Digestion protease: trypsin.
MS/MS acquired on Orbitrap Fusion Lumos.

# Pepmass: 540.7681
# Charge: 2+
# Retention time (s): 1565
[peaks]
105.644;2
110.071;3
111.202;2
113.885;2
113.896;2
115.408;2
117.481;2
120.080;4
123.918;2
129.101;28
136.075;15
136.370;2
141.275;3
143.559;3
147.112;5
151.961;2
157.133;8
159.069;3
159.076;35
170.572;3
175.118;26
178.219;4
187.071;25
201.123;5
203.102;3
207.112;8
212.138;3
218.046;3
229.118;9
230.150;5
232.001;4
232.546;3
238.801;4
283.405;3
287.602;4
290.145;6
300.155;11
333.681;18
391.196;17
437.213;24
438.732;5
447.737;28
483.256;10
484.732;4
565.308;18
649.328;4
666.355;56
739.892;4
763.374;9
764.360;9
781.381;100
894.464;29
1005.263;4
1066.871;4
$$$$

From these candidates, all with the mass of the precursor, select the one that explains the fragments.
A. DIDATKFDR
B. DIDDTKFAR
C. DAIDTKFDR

C; DAIDTKFDR.

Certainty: high
Peak assignments: y1 (175.118) | y2 (290.145) | y3 (437.213) | y4 (565.308) | y5 (666.355) | y5²⁺ (333.681) | y6 (781.381) | y6²⁺ (391.196) | y7 (894.464) | y7²⁺ (447.737) | y8²⁺ (483.256) | b2 (187.071) | b3 (300.155) | y5-NH3 (649.328) | y6-H2O (763.374) | y6-NH3 (764.360) | y7-H2O²⁺ (438.732) | a2 (159.076) | int(ID-CO) (201.123) | int(TK-H2O) (212.138) | int(ID) (229.118) | int(TK) (230.150) | F immonium (120.080)